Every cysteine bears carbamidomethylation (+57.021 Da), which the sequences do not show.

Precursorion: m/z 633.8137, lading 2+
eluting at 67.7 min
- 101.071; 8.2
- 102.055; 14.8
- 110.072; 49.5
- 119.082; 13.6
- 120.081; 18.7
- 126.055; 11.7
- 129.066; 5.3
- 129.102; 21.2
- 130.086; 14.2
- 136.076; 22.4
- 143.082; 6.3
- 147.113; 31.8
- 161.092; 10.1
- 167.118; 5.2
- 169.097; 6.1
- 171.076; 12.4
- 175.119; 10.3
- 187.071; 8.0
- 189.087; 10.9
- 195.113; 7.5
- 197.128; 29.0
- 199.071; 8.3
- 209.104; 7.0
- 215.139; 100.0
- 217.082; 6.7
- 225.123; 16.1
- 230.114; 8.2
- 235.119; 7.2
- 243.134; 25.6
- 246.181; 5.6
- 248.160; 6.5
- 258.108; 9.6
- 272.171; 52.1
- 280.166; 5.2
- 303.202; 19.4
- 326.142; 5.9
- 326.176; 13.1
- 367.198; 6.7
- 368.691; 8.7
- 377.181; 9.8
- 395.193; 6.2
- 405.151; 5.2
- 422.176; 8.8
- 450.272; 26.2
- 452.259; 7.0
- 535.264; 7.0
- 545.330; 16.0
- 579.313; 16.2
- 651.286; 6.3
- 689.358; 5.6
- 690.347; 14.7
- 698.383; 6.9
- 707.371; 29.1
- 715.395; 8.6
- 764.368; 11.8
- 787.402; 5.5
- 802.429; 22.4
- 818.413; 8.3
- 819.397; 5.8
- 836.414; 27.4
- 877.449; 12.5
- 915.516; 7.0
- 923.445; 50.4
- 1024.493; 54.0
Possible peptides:
1. ELTSEQEFGVK (high, 99%)
Modifications: none; Calculated mass: 1265.6139 Da; Bond coverage: 9 of 10; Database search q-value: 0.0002
Ion assignments:
- 101.071; 8.2 <Q immonium>
- 102.055; 14.8 <a1>
- 110.072; 49.5 <?>
- 119.082; 13.6 <?>
- 120.081; 18.7 <F immonium>
- 126.055; 11.7 <?>
- 129.066; 5.3 <?>
- 129.102; 21.2 <y1-H2O>
- 130.086; 14.2 <y1-NH3>
- 136.076; 22.4 <?>
- 143.082; 6.3 <?>
- 147.113; 31.8 <y1>
- 161.092; 10.1 <internal TS-CO>
- 167.118; 5.2 <?>
- 169.097; 6.1 <?>
- 171.076; 12.4 <internal TS-H2O>
- 175.119; 10.3 <?>
- 187.071; 8.0 <?>
- 189.087; 10.9 <internal TS>
- 195.113; 7.5 <?>
- 197.128; 29.0 <?>
- 199.071; 8.3 <internal SE-H2O>
- 209.104; 7.0 <?>
- 215.139; 100.0 <a2>
- 217.082; 6.7 <internal SE>
- 225.123; 16.1 <b2-H2O>
- 230.114; 8.2 <internal EQ-CO>
- 235.119; 7.2 <?>
- 243.134; 25.6 <b2>
- 246.181; 5.6 <y2>
- 248.160; 6.5 <?>
- 258.108; 9.6 <internal EQ>
- 272.171; 52.1 <?>
- 280.166; 5.2 <?>
- 303.202; 19.4 <y3>
- 326.142; 5.9 <?>
- 326.176; 13.1 <?>
- 367.198; 6.7 <?>
- 368.691; 8.7 <?>
- 377.181; 9.8 <?>
- 395.193; 6.2 <?>
- 405.151; 5.2 <?>
- 422.176; 8.8 <?>
- 450.272; 26.2 <y4>
- 452.259; 7.0 <?>
- 535.264; 7.0 <?>
- 545.330; 16.0 <?>
- 579.313; 16.2 <y5>
- 651.286; 6.3 <?>
- 689.358; 5.6 <y6-H2O>
- 690.347; 14.7 <y6-NH3>
- 698.383; 6.9 <?>
- 707.371; 29.1 <y6>
- 715.395; 8.6 <?>
- 764.368; 11.8 <?>
- 787.402; 5.5 <?>
- 802.429; 22.4 <?>
- 818.413; 8.3 <?>
- 819.397; 5.8 <?>
- 836.414; 27.4 <y7>
- 877.449; 12.5 <?>
- 915.516; 7.0 <?>
- 923.445; 50.4 <y8>
- 1024.493; 54.0 <y9>

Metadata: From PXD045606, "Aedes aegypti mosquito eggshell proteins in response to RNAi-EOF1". Species: Aedes aegypti aegypti. Eggshells enriched by Dounce homogenization and filtration, extracted in 6 M guanidine HCl, ethanol precipitated, run 1 cm into SDS-PAGE gel, in-gel trypsin/LysC digestion, Q Exactive Plus nanoESI LC-MS/MS. Sample details: material: eggshell from mature ovarian follicles; extract: 6 M guanidine hydrochloride extraction, gel band; time: 4 days after blood meal. The protein sample was treated with trypsin for digestion. Analysis was carried out on Q Exactive Plus.